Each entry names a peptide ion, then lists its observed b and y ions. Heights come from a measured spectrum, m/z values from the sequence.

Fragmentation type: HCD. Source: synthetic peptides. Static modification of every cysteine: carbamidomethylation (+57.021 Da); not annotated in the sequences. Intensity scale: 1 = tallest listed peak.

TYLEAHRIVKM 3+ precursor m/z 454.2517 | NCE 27
150.06|0.10 y1+
265.12|0.16 b2+
278.15|0.07 y2+
392.24|0.03 y6++
427.76|0.11 y7++
436.22|0.02 b7++
492.28|0.22 y8++
542.30|0.02 b9++
548.82|1.00 y9++
606.35|0.02 b10++
630.35|0.21 y10++
646.41|0.03 y5+
783.47|0.03 y6+
854.50|0.05 y7+
983.55|0.02 y8+

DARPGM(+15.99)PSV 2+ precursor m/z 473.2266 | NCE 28
118.09|0.05 y1+
187.07|0.03 b2+
205.12|0.04 y2+
302.17|0.34 y3+
322.64|0.20 b6++
343.17|0.19 b3+
371.17|0.02 b7++
414.69|0.16 b8++
449.21|0.01 y4+
497.25|0.09 b5+
603.28|0.05 y6+
644.28|1.00 b6+
741.33|0.01 b7+
759.38|0.04 y7+
828.37|0.07 b8+

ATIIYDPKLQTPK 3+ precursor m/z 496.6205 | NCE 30
147.11|0.07 y1+
173.09|0.17 b2+
244.17|0.17 y2+
286.18|0.03 b3+
345.21|0.04 y3+
357.73|0.02 y6++
399.26|0.02 b4+
406.26|1.00 y7++
463.77|0.06 y8++
473.27|0.03 y4+
545.30|0.31 y9++
586.36|0.12 y5+
601.84|0.51 y10++
658.38|0.34 y11++
708.91|0.05 y12++
714.45|0.06 y6+
811.50|0.25 y7+
926.53|0.09 y8+
1089.59|0.11 y9+
1202.68|0.01 y10+

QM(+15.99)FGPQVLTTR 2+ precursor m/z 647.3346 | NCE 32
175.12|0.14 y1+
276.10|0.22 b2+
276.17|0.12 y2+
359.22|0.01 y6++
377.21|0.39 y3+
407.74|0.38 y7++
423.17|0.04 b3+
436.25|0.07 y8++
480.19|0.02 b4+
490.30|0.62 y4+
509.79|0.07 y9++
577.24|0.06 b5+
583.31|0.02 y10++
589.37|0.42 y5+
705.30|0.01 b6+
717.43|0.15 y6+
814.48|0.82 y7+
871.50|0.85 y8+
1018.57|1.00 y9+
1165.60|0.01 y10+

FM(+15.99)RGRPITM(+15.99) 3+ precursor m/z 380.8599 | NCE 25
166.05|0.60 y1+
267.10|0.13 y2+
332.67|0.08 b5++
381.20|0.08 b6++
423.73|0.42 y7++
437.74|0.65 b7++
488.26|1.00 b8++
497.25|0.09 y8++

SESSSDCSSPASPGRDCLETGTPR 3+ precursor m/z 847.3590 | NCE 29
217.08|0.33 b2+
304.11|0.18 b3+
593.20|0.10 b6+
679.83|0.62 y12++
723.34|0.23 y13++
807.39|1.00 y15++
850.90|0.32 y16++
894.42|0.71 y17++
933.45|0.11 y8+
974.44|0.39 y18++
1031.95|0.60 y19++
1075.47|0.40 y20++
1118.98|0.33 y21++
1162.50|0.31 y22++

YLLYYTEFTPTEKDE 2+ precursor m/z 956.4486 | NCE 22
148.06|0.03 y1+
263.09|0.06 y2+
277.15|0.93 b2+
390.24|0.63 b3+
391.18|0.21 y3+
520.22|0.08 y4+
553.30|0.26 b4+
716.37|0.17 b5+
718.33|1.00 y6+
761.83|0.09 y12++
817.41|0.12 b6+
818.37|0.37 y13++
819.37|0.44 y7+
882.92|0.17 b14++
946.46|0.13 b7+
966.44|0.30 y8+
1093.52|0.12 b8+
1095.48|0.27 y9+
1194.57|0.21 b9+
1196.53|0.53 y10+
1359.60|0.65 y11+
1521.71|0.04 b12+
1522.66|0.41 y12+
1635.74|0.16 y13+

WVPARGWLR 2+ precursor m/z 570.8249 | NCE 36
175.12|0.94 y1+
286.15|0.10 b2+
288.20|0.03 y2+
428.25|1.00 y7++
474.28|0.01 y3+
477.79|0.27 y8++
531.30|0.17 y4+
610.35|0.04 b5+
667.37|0.01 b6+
758.44|0.01 y6+
853.45|0.08 b7+
855.49|0.45 y7+
966.53|0.15 b8+

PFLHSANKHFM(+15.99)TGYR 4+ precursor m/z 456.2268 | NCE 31
175.12|1.00 y1+
245.13|0.42 b2+
248.14|0.43 b4++
291.66|0.26 b5++
338.18|0.30 y2+
358.21|0.15 b3+
384.20|0.19 b7++
395.20|0.45 y3+
395.68|0.19 y6++
464.21|0.41 y7++
488.90|0.96 y12+++
495.27|0.14 b4+
496.25|0.87 y4+
526.59|0.17 y13+++
549.93|0.62 b14+++
575.62|0.49 y14+++
582.30|0.30 b5+
585.28|0.43 y9++
590.31|0.29 b10++
620.80|0.34 y10++
643.29|0.39 y5+
664.31|0.78 y11++
714.35|0.30 b12++
732.84|0.39 y12++
790.36|0.29 y6+
927.41|0.19 y7+